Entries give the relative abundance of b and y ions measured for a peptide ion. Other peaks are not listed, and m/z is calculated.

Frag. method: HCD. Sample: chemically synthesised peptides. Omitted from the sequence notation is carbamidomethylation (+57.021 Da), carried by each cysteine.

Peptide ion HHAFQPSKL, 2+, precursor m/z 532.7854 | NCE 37
#1 [260.197,38] "y_2"
#2 [275.125,100] "b_2"
#3 [346.162,23] "b_3"
#4 [444.282,50] "y_4"
#5 [493.231,34] "b_4"
#6 [621.289,59] "b_5"
#7 [790.446,21] "y_7"

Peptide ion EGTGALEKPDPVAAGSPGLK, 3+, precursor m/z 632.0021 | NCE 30
#1 [147.113,12] "y_1"
#2 [187.071,11] "b_2"
#3 [260.197,4] "y_2"
#4 [288.119,3] "b_3"
#5 [414.271,36] "y_4"
#6 [416.178,2] "b_5"
#7 [448.764,10] "y_10++"
#8 [501.303,4] "y_5"
#9 [554.803,4] "y_12++"
#10 [558.325,34] "y_6"
#11 [618.851,13] "y_13++"
#12 [629.362,43] "y_7"
#13 [683.372,5] "y_14++"
#14 [700.399,100] "y_8"
#15 [739.914,14] "y_15++"
#16 [775.433,9] "y_16++"
#17 [799.467,8] "y_9"
#18 [803.944,19] "y_17++"
#19 [896.520,25] "y_10"
#20 [998.479,3] "b_10"
#21 [1108.600,25] "y_12"

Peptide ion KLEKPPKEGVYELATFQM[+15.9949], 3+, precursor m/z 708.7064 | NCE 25
#1 [166.053,100] "y_1"
#2 [242.186,3] "b_2"
#3 [294.112,41] "y_2"
#4 [371.229,7] "b_3"
#5 [411.266,1] "b_7++"
#6 [441.180,17] "y_3"
#7 [475.787,1] "b_8++"
#8 [499.324,20] "b_4"
#9 [504.298,1] "b_9++"
#10 [542.228,8] "y_4"
#11 [553.832,6] "b_10++"
#12 [613.265,4] "y_5"
#13 [635.364,6] "b_11++"
#14 [699.885,13] "b_12++"
#15 [726.349,1] "y_6"
#16 [756.427,25] "b_13++"
#17 [791.946,51] "b_14++"
#18 [813.398,1] "y_14++"
#19 [842.469,60] "b_15++"
#20 [916.004,51] "b_16++"
#21 [941.966,1] "y_16++"
#22 [950.567,1] "b_8"
#23 [980.033,66] "b_17++"
#24 [998.508,2] "y_17++"
#25 [1106.657,1] "b_10"

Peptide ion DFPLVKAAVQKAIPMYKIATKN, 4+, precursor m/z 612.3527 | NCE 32
#1 [133.061,84] "y_1"
#2 [261.156,27] "y_2"
#3 [263.103,46] "b_2"
#4 [337.713,10] "y_6++"
#5 [360.155,14] "b_3"
#6 [362.203,11] "y_3"
#7 [433.241,37] "y_4"
#8 [473.239,7] "b_4"
#9 [533.292,94] "y_9++"
#10 [589.834,18] "y_10++"
#11 [625.352,25] "y_11++"
#12 [625.701,33] "y_17+++"
#13 [658.724,31] "y_18+++"
#14 [674.420,32] "y_6"
#15 [689.400,23] "y_12++"
#16 [691.414,15] "b_13++"
#17 [696.419,16] "y_19+++"
#18 [728.769,100] "y_20+++"
#19 [805.460,21] "b_15++"
#20 [842.477,11] "b_8"
#21 [874.000,19] "y_16++"
#22 [938.048,12] "y_17++"
#23 [1065.576,76] "y_9"

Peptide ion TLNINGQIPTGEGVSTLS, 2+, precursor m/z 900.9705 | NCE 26
#1 [215.139,10] "b_2"
#2 [219.134,8] "y_2"
#3 [320.182,3] "y_3"
#4 [329.182,17] "b_3"
#5 [407.214,5] "y_4"
#6 [442.266,12] "b_4"
#7 [556.309,6] "b_5"
#8 [563.304,3] "y_6"
#9 [741.389,21] "b_7"
#10 [749.368,7] "y_8"
#11 [854.473,69] "b_8"
#12 [947.468,100] "y_10"
#13 [1052.573,5] "b_10"
#14 [1060.552,15] "y_11"
#15 [1238.638,5] "b_12"
#16 [1245.632,3] "y_13"
#17 [1295.659,14] "b_13"
#18 [1359.675,3] "y_14"
#19 [1394.727,6] "b_14"

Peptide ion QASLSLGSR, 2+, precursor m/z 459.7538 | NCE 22
#1 [175.119,2] "y_1"
#2 [200.103,19] "b_2"
#3 [260.148,1] "y_5++"
#4 [262.151,5] "y_2"
#5 [287.135,4] "b_3"
#6 [316.690,5] "y_6++"
#7 [319.172,53] "y_3"
#8 [360.206,5] "y_7++"
#9 [400.219,2] "b_4"
#10 [432.257,42] "y_4"
#11 [519.289,100] "y_5"
#12 [632.373,14] "y_6"
#13 [657.357,1] "b_7"
#14 [719.405,53] "y_7"
#15 [790.442,8] "y_8"

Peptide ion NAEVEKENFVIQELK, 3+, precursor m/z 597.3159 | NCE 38
#1 [147.113,52] "y_1"
#2 [186.087,65] "b_2"
#3 [260.197,60] "y_2"
#4 [315.130,35] "b_3"
#5 [315.695,2] "y_5++"
#6 [389.239,30] "y_3"
#7 [414.198,3] "b_4"
#8 [517.298,51] "y_4"
#9 [624.353,13] "y_10++"
#10 [630.382,100] "y_5"
#11 [688.875,3] "y_11++"
#12 [701.354,3] "b_12++"
#13 [729.451,42] "y_6"
#14 [800.378,11] "b_7"
#15 [876.519,17] "y_7"
#16 [914.421,3] "b_8"
#17 [990.562,22] "y_8"
#18 [1119.604,24] "y_9"
#19 [1247.699,10] "y_10"

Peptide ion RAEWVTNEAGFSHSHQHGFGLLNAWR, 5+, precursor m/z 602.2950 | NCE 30
#1 [175.119,19] "y_1"
#2 [272.137,4] "b_4++"
#3 [321.672,2] "b_5++"
#4 [357.188,35] "b_3"
#5 [361.198,10] "y_2"
#6 [372.195,11] "b_6++"
#7 [432.235,16] "y_3"
#8 [493.738,10] "b_8++"
#9 [529.257,7] "b_9++"
#10 [543.267,100] "b_4"
#11 [546.278,49] "y_4"
#12 [553.947,3] "y_14+++"
#13 [582.957,6] "y_15+++"
#14 [585.812,12] "y_10++"
#15 [642.336,75] "b_5"
#16 [650.987,21] "y_17+++"
#17 [659.362,19] "y_5"
#18 [674.666,26] "y_18+++"
#19 [717.680,13] "y_19+++"
#20 [743.383,13] "b_6"
#21 [746.007,10] "b_20+++"
#22 [755.695,14] "y_20+++"
#23 [761.887,15] "y_13++"
#24 [789.377,18] "y_21+++"
#25 [829.468,24] "y_7"
#26 [830.416,14] "y_14++"
#27 [857.426,8] "b_7"
#28 [873.932,14] "y_15++"
#29 [947.466,6] "y_16++"
#30 [975.977,25] "y_17++"
#31 [986.469,3] "b_8"
#32 [1011.496,12] "y_18++"
#33 [1033.558,24] "y_9"
#34 [1170.617,7] "y_10"

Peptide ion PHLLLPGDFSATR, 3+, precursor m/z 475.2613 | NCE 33
#1 [175.119,12] "y_1"
#2 [217.622,2] "y_4++"
#3 [231.147,1] "b_4++"
#4 [235.119,62] "b_2"
#5 [276.167,9] "y_2"
#6 [287.689,1] "b_5++"
#7 [291.156,5] "y_5++"
#8 [336.216,1] "b_6++"
#9 [347.204,33] "y_3"
#10 [348.203,43] "b_3"
#11 [422.240,2] "b_8++"
#12 [425.706,60] "y_8++"
#13 [434.236,100] "y_4"
#14 [461.287,69] "b_4"
#15 [482.248,1] "y_9++"
#16 [574.371,68] "b_5"
#17 [581.304,52] "y_5"
#18 [696.331,26] "y_6"
#19 [728.445,3] "b_7"
#20 [753.353,56] "y_7"
#21 [843.472,14] "b_8"
#22 [850.405,21] "y_8"
#23 [990.541,1] "b_9"

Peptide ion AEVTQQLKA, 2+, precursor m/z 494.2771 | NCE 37
#1 [201.087,100] "b_2"
#2 [218.150,28] "y_2"
#3 [300.155,6] "b_3"
#4 [331.234,13] "y_3"
#5 [344.703,2] "y_6++"
#6 [401.203,3] "b_4"
#7 [459.293,14] "y_4"
#8 [529.262,1] "b_5"
#9 [587.351,11] "y_5"
#10 [657.320,1] "b_6"
#11 [688.399,45] "y_6"
#12 [787.467,28] "y_7"
#13 [898.499,2] "b_8"
#14 [916.510,2] "y_8"